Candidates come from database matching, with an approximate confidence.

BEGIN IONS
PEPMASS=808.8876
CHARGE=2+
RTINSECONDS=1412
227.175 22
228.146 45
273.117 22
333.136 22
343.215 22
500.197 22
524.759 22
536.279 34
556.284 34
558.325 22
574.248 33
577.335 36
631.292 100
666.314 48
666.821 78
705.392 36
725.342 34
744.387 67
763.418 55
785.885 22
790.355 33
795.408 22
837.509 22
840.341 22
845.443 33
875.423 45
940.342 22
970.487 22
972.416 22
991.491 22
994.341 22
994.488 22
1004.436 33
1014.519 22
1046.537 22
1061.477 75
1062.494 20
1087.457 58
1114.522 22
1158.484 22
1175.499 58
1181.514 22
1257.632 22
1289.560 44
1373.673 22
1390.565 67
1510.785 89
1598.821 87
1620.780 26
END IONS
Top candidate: ILTNNGEMLGAC(cam)PAR - 0.99
Modified residues: carbamidomethylation on C12; Theoretical neutral mass: 1615.7810 Da; Measured neutral mass: 1615.761 Da
Identified fragments:
227.175  b2
228.146  y2-H2O
343.215  y3
556.284  b5
631.292  y6
725.342  b7-NH3
744.387  y7
875.423  y8
1004.436  y9
1061.477  y10
1062.494  y10 isotope
1114.522  b11
1158.484  y11-NH3
1175.499  y11
1289.560  y12
1390.565  y13

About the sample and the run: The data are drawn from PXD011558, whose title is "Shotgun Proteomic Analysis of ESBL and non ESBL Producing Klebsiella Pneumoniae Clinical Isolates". Source organism: Klebsiella pneumoniae subsp. pneumoniae KP5-1. Digestion protease: trypsin. The instrument used was TripleTOF 5600.